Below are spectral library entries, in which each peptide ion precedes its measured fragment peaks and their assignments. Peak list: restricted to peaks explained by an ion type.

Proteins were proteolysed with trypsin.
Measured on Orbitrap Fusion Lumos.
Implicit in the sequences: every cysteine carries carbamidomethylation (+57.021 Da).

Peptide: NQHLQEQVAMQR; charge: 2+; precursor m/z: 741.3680
- m/z=110.071 | int=37 | ann=H immonium
- m/z=175.118 | int=11 | ann=y1
- m/z=223.155 | int=11 | ann=internal HL-CO
- m/z=226.082 | int=9 | ann=b2-NH3
- m/z=243.107 | int=7 | ann=b2
- m/z=251.150 | int=17 | ann=internal HL
- m/z=303.177 | int=5 | ann=y2
- m/z=362.155 | int=17 | ann=b3-H2O
- m/z=363.142 | int=10 | ann=b3-NH3
- m/z=380.167 | int=45 | ann=b3
- m/z=434.222 | int=7 | ann=y3
- m/z=493.251 | int=12 | ann=b4
- m/z=505.256 | int=19 | ann=y4
- m/z=604.323 | int=9 | ann=y5
- m/z=732.857 | int=7 | ann=parent-NH3++
- m/z=861.424 | int=43 | ann=y7
- m/z=972.463 | int=12 | ann=y8-NH3
- m/z=989.480 | int=95 | ann=y8
- m/z=1102.565 | int=100 | ann=y9
- m/z=1239.625 | int=91 | ann=y10
ID confidence: 99%

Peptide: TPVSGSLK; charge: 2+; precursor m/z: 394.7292
- m/z=129.102 | int=19 | ann=y1-H2O
- m/z=130.086 | int=15 | ann=y1-NH3
- m/z=147.113 | int=25 | ann=y1
- m/z=169.133 | int=47 | ann=internal PV-CO
- m/z=171.112 | int=28 | ann=a2
- m/z=181.096 | int=3 | ann=b2-H2O
- m/z=197.128 | int=16 | ann=internal PV
- m/z=199.107 | int=14 | ann=b2
- m/z=214.082 | int=4 | ann=internal SGS-H2O
- m/z=232.092 | int=12 | ann=internal SGS
- m/z=260.196 | int=12 | ann=y2
- m/z=280.162 | int=5 | ann=b3-H2O
- m/z=284.160 | int=5 | ann=internal PVS
- m/z=331.160 | int=5 | ann=internal VSGS
- m/z=345.176 | int=5 | ann=internal SGSL
- m/z=347.229 | int=7 | ann=y3
- m/z=404.250 | int=13 | ann=y4
- m/z=428.214 | int=6 | ann=internal PVSGS
- m/z=473.271 | int=7 | ann=y5-H2O
- m/z=491.281 | int=100 | ann=y5
- m/z=572.336 | int=5 | ann=y6-H2O
- m/z=590.349 | int=70 | ann=y6
- m/z=669.391 | int=8 | ann=y7-H2O
- m/z=687.402 | int=75 | ann=y7
ID confidence: 99%

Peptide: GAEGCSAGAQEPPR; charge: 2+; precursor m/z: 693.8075
- m/z=101.071 | int=16 | ann=a2
- m/z=102.055 | int=12 | ann=E immonium
- m/z=129.066 | int=23 | ann=b2
- m/z=133.042 | int=7 | ann=C(cam) immonium
- m/z=175.118 | int=13 | ann=y1
- m/z=187.071 | int=7 | ann=internal EG
- m/z=201.086 | int=4 | ann=internal AE
- m/z=218.059 | int=5 | ann=internal GC
- m/z=258.107 | int=13 | ann=b3
- m/z=272.171 | int=8 | ann=y2
- m/z=315.129 | int=7 | ann=b4
- m/z=329.090 | int=8 | ann=internal EGC-H2O
- m/z=347.101 | int=5 | ann=internal EGC
- m/z=351.213 | int=5 | ann=y3-H2O
- m/z=352.196 | int=16 | ann=y3-NH3
- m/z=369.223 | int=100 | ann=y3
- m/z=498.266 | int=18 | ann=y4
- m/z=615.216 | int=4 | ann=b7-H2O
- m/z=626.326 | int=25 | ann=y5
- m/z=697.357 | int=19 | ann=y6
- m/z=754.381 | int=91 | ann=y7
- m/z=825.419 | int=57 | ann=y8
- m/z=912.450 | int=95 | ann=y9
- m/z=1072.484 | int=26 | ann=y10
- m/z=1129.501 | int=53 | ann=y11
- m/z=1258.542 | int=4 | ann=y12
ID confidence: 99%

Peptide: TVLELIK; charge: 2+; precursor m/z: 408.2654
- m/z=129.102 | int=9 | ann=y1-H2O
- m/z=130.086 | int=4 | ann=y1-NH3
- m/z=147.113 | int=13 | ann=y1
- m/z=173.128 | int=100 | ann=a2
- m/z=183.112 | int=1 | ann=b2-H2O
- m/z=185.165 | int=2 | ann=internal VL-CO
- m/z=199.180 | int=4 | ann=internal LI-CO
- m/z=201.123 | int=12 | ann=b2
- m/z=213.159 | int=2 | ann=internal VL
- m/z=215.139 | int=6 | ann=internal LE-CO
- m/z=227.174 | int=1 | ann=internal LI
- m/z=242.185 | int=2 | ann=y2-H2O
- m/z=243.133 | int=38 | ann=internal LE
- m/z=260.196 | int=17 | ann=y2
- m/z=342.202 | int=4 | ann=internal VLE
- m/z=356.217 | int=36 | ann=internal LEL
- m/z=373.280 | int=12 | ann=y3
- m/z=455.286 | int=2 | ann=internal VLEL
- m/z=469.302 | int=3 | ann=internal LELI
- m/z=484.312 | int=3 | ann=y4-H2O
- m/z=502.323 | int=9 | ann=y4
- m/z=615.406 | int=43 | ann=y5
- m/z=714.475 | int=5 | ann=y6
ID confidence: 95%

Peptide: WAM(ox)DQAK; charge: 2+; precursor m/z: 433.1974
- m/z=101.071 | int=8 | ann=Q immonium
- m/z=129.102 | int=46 | ann=y1-H2O
- m/z=130.086 | int=14 | ann=y1-NH3
- m/z=147.112 | int=25 | ann=y1
- m/z=159.092 | int=100 | ann=W immonium
- m/z=218.150 | int=14 | ann=y2
- m/z=230.128 | int=14 | ann=a2
- m/z=258.122 | int=9 | ann=b2
- m/z=329.181 | int=14 | ann=y3-NH3
- m/z=346.210 | int=10 | ann=y3
- m/z=461.234 | int=20 | ann=y4
- m/z=544.272 | int=21 | ann=y5-CH4SO
- m/z=608.268 | int=29 | ann=y5
- m/z=615.307 | int=70 | ann=y6-CH4SO
- m/z=679.304 | int=57 | ann=y6
ID confidence: 99%